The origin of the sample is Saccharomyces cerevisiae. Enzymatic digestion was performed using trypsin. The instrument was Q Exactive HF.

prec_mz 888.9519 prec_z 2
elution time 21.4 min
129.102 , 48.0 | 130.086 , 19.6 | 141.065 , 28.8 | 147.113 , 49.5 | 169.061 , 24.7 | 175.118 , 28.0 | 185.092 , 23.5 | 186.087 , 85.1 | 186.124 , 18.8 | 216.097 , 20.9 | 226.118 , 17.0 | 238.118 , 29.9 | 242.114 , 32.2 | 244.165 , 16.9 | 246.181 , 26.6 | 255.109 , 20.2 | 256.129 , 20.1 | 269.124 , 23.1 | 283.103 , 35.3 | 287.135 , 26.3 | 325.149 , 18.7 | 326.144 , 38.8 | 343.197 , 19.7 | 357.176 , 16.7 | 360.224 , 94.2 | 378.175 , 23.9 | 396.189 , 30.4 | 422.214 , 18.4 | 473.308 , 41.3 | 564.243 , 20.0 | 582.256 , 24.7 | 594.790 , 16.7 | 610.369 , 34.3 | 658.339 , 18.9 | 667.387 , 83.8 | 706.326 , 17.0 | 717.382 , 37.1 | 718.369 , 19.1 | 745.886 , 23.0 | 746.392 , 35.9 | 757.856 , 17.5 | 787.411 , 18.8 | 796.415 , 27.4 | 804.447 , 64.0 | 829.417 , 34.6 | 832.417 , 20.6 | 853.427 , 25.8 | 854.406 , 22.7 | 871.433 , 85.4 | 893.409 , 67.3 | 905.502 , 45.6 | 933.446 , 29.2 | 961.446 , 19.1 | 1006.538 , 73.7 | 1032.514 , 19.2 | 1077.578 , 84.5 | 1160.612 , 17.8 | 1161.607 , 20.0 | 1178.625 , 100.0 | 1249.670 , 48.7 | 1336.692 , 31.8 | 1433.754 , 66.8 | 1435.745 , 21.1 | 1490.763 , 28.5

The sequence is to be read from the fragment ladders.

The precursor at m/z 888.9519 with charge 2+ has a neutral mass of 1775.889 Da.

y series, C-terminal residue first, counted from water plus a proton (19.018):
y1 147.113: +128.095 = K
y2 246.181: +99.068 = V
y3 360.224: +114.043 = N
y4 473.308: +113.084 = L/I
y5 610.369: +137.061 = H
y6 667.387: +57.018 = G
y7 804.447: +137.060 = H
y8 905.502: +101.055 = T
y9 1006.538: +101.036 = T
y10 1077.578: +71.040 = A
y11 1178.625: +101.047 = T
y12 1249.670: +71.045 = A
y13 1336.692: +87.022 = S
y14 1433.754: +97.062 = P
y15 1490.763: +57.009 = G
The last y ion falls 286.13 short of MH+, which corresponds to residues not identified by this step

b fragments, read from the N-terminus, starting with one proton (1.007):
b2 186.087: +185.080 = a mass that would fit A + N, or G + Q
b3 287.135: +101.048 = T

Putting the steps together: {185.080}TGPSATATTHGHLNVK. This is not a full sequence. Any L could be I.

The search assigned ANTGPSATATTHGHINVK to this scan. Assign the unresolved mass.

The gap of 185.080 is AN, calculated 185.080.
Calculated mass 1775.891 Da; observed 1775.889 Da.

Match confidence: 99%
Peak identities: 1178.625 -> y11+; 360.224 -> y3+; 186.087 -> b2+; 1077.578 -> y10+; 667.387 -> y6+; 1006.538 -> y9+; 1433.754 -> y14+; 804.447 -> y7+; 147.113 -> y1+; 1249.670 -> y12+; 129.102 -> y1-H2O+; 905.502 -> y8+; 473.308 -> y4+; 326.144 -> b4-H2O+; 717.382 -> y14++; 746.392 -> y15++ 13C; 610.369 -> y5+; 242.114 -> internal GPS; 1336.692 -> y13+; 238.118 -> internal TGP-H2O; 1490.763 -> y15+; 796.415 -> y16++; 246.181 -> y2+; 287.135 -> b3+; 853.427 -> y17++; 169.061 -> b2-NH3+; 582.256 -> b7-NH3+; 185.092 -> internal PS; 269.124 -> b3-H2O+; 745.886 -> y15++; 854.406 -> b10-H2O+; 216.097 -> internal NT; 256.129 -> internal TGP; 1161.607 -> y11-NH3+; 343.197 -> y3-NH3+; 130.086 -> y1-NH3+; 787.411 -> y7-NH3+; 422.214 -> internal GHIN; 1160.612 -> y11-H2O+; 757.856 -> b16-NH3++; 357.176 -> internal PSAT